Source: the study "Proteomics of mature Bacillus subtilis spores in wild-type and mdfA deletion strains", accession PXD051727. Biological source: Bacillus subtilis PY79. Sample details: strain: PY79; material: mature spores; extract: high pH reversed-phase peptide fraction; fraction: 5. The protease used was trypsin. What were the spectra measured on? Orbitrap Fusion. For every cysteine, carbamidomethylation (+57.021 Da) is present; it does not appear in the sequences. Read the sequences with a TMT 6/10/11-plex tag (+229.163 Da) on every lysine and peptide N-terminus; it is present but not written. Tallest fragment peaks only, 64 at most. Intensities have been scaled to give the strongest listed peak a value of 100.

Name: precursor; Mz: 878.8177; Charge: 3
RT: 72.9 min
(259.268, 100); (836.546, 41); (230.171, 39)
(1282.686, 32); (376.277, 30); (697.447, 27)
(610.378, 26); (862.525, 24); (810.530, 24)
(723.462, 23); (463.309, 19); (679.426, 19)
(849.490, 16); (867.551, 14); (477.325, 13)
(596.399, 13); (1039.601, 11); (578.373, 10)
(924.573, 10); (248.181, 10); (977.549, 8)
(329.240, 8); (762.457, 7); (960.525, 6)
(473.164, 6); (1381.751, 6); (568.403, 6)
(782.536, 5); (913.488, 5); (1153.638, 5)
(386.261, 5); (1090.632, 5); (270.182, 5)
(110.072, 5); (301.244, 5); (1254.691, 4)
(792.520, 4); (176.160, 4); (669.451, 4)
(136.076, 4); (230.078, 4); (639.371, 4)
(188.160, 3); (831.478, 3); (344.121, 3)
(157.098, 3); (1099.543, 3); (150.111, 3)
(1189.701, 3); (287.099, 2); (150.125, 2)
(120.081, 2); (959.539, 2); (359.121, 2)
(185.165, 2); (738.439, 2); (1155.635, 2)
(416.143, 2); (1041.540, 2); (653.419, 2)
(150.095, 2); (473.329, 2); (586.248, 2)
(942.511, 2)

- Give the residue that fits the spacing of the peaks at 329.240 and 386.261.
  A residue mass of 57.021, that of glycine (G), matches the observed gap of 57.021.

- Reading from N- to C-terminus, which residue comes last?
  Lysine, written K.

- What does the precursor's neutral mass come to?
  The calculation (m/z − 1.00728) × 3 returns 2633.431 Da.

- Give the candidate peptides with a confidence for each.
  1. VGPLTIGGN(deam)NEVVIQSM(ox)TTTK (prob. 95%)

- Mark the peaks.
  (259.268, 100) [?]; (836.546, 41) [?]; (230.171, 39) [intact tag]
(1282.686, 32) [b11]; (376.277, 30) [y1]; (697.447, 27) [b5]
(610.378, 26) [?]; (862.525, 24) [?]; (810.530, 24) [b6]
(723.462, 23) [?]; (463.309, 19) [?]; (679.426, 19) [y4]
(849.490, 16) [y6-CH4SO]; (867.551, 14) [b7]; (477.325, 13) [y2]
(596.399, 13) [b4]; (1039.601, 11) [b9]; (578.373, 10) [y3]
(924.573, 10) [b8]; (248.181, 10) [?]; (977.549, 8) [y7-CH4SO]
(329.240, 8) [b1]; (762.457, 7) [y5-CH4SO]; (960.525, 6) [?]
(473.164, 6) [?]; (1381.751, 6) [b12]; (568.403, 6) [a4]
(782.536, 5) [a6]; (913.488, 5) [y6]; (1153.638, 5) [b10]
(386.261, 5) [b2]; (1090.632, 5) [y8-CH4SO]; (270.182, 5) [?]
(110.072, 5) [?]; (301.244, 5) [a1]; (1254.691, 4) [a11]
(792.520, 4) [b6-H2O]; (176.160, 4) [?]; (669.451, 4) [a5]
(136.076, 4) [?]; (230.078, 4) [internal GGN(deam)]; (639.371, 4) [?]
(188.160, 3) [?]; (831.478, 3) [?]; (344.121, 3) [internal GGN(deam)N]
(157.098, 3) [?]; (1099.543, 3) [?]; (150.111, 3) [?]
(1189.701, 3) [y9-CH4SO]; (287.099, 2) [internal GN(deam)N]; (150.125, 2) [?]
(120.081, 2) [?]; (959.539, 2) [?]; (359.121, 2) [internal N(deam)NE]
(185.165, 2) [?]; (738.439, 2) [?]; (1155.635, 2) [?]
(416.143, 2) [internal GN(deam)NE]; (1041.540, 2) [y7]; (653.419, 2) [?]
(150.095, 2) [?]; (473.329, 2) [?]; (586.248, 2) [?]
(942.511, 2) [?]

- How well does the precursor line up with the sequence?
  Calculated m/z 878.8190 implies an error of -1.5 ppm.

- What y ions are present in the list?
  y1, y2, y3, y4, y6 and y7.

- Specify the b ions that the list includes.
  b1, b2, b4, b5, b6, b7, b8, b9, b10, b11 and b12.

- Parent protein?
  4-hydroxy-3-methylbut-2-en-1-yl diphosphate synthase (flavodoxin) (ispG, P54482), residues 17 to 37.